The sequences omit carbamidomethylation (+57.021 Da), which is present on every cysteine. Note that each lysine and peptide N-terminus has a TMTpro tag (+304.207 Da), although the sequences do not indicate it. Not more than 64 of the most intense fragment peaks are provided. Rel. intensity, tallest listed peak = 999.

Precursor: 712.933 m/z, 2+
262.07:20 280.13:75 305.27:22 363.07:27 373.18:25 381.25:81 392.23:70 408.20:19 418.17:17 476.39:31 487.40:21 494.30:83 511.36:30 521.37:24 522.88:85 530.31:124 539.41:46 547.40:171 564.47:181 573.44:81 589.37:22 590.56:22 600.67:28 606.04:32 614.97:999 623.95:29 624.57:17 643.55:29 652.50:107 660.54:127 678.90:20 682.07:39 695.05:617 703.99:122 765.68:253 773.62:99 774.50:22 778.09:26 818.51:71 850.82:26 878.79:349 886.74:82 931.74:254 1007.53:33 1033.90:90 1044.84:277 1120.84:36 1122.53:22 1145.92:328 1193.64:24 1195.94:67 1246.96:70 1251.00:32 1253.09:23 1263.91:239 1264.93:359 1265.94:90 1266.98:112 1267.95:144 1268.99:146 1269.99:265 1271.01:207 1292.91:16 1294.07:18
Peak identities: 392.23 = b1; 511.36 = a2; 521.37 = b2-H2O; 530.31 = y4-NH3; 539.41 = b2; 547.40 = y4; 624.57 = a3; 643.55 = y5-NH3; 652.50 = b3; 660.54 = y5; 703.99 = parent-H2O 2+; 765.68 = b4; 773.62 = y6; 774.50 = y6 isotope; 878.79 = b5; 886.74 = y7; 1033.90 = y8; 1251.00 = b8
Match: SFLILPFQR
P(correct): 0.80
Not ruled out: SFLLLPFQR 0.15
The I/L forms fit the peaks equally well.
Observed mass: 1423.851 Da

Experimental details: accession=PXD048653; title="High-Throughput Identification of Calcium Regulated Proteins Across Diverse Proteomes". In terms of species, the sample is from Homo sapiens. Sample conditions: strain: HEK293T; material: cell lysate, soluble fraction after heating; treatment: thermal gradient 42-62 °C (PISA). The peptides result from digestion with trypsin. Fragmentation was carried out by CID, with Orbitrap Eclipse as the instrument. Fragments were measured at unit resolution, so match them within 0.5 m/z.